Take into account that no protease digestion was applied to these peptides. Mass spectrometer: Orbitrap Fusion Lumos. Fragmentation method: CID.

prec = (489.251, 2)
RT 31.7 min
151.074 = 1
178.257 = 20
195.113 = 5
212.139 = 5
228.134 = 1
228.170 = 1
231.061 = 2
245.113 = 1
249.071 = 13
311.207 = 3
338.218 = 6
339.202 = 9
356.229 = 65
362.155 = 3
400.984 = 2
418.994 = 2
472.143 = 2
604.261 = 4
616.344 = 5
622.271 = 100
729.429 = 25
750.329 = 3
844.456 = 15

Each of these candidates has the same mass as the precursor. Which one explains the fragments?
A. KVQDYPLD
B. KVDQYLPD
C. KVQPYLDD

C fits best. Matched b and y ion counts: 5 for A, 3 for B and 9 for C.

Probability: 99%
Ion assignments:
internal VQ 228.134
b2+ 228.170
y2-H2O+ 231.061
y2+ 249.071
b3-H2O+ 338.218
b3-NH3+ 339.202
b3+ 356.229
y3+ 362.155
y5-H2O+ 604.261
b5+ 616.344
y5+ 622.271
b6+ 729.429
y6+ 750.329
b7+ 844.456